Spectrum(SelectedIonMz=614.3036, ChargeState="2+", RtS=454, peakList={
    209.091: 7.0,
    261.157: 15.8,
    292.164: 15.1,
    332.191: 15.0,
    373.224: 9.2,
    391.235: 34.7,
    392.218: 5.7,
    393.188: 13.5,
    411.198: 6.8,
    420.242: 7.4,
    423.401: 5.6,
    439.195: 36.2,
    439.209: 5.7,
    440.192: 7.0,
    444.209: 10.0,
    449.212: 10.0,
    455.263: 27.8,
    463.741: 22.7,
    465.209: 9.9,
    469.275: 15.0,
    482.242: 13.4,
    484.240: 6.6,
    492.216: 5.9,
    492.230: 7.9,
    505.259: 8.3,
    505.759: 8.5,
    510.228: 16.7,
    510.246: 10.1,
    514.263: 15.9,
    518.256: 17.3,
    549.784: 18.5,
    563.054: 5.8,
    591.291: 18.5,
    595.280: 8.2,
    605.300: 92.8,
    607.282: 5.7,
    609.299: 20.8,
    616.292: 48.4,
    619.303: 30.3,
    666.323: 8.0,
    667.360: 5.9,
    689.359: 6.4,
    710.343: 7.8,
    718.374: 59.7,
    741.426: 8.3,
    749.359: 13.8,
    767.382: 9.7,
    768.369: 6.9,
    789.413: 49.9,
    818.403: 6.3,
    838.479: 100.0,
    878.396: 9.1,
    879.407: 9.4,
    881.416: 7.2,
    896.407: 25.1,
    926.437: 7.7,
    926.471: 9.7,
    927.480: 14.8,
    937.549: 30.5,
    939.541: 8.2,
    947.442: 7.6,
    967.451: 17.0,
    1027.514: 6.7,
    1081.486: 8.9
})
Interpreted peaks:
261.157 → y(2) +NK
332.191 → y(3) +A
518.256 → y(5) +GE
619.303 → y(6) +T
718.374 → y(7) +V
789.413 → y(8) +A
926.471 → y(9) +H
463.741 → y(9)^2
1027.514 → y(10) +T
514.263 → y(10)^2
549.784 → y(11)^2 +A
439.195 → b(4)
510.228 → b(5) +A
609.299 → b(6) +V
710.343 → b(7) +T
767.382 → b(8) +G
896.407 → b(9) +E
967.451 → b(10) +A
1081.486 → b(11) +N
444.209 → y(4)-NH3
505.259 → y(10)-H2O^2
492.216 → b(5)-H2O
591.291 → b(6)-H2O
749.359 → b(8)-H2O
878.396 → b(9)-H2O
411.198 → a(4)
605.300 → precursor-H2O^2
505.759 → y(10)-H2O^2 13C
879.407 → b(9)-H2O 13C
Likeliest peptide: EATHAVTGEANK, 99%
Modified residues: none | Elemental formula: C50H82N16O20 | Precursor mass error: +2.9 ppm | Cleavages seen: 11 of 11 | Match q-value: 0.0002 | Neutral mass: 1226.593 Da | Peptide ends: one end was not made by the enzyme

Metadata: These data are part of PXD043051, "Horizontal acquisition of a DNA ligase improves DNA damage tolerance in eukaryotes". The sample originates from Adineta vaga. Conditions of this sample: material: whole animal soluble protein extract. Digestion enzyme: trypsin. Spectrometer: timsTOF Pro.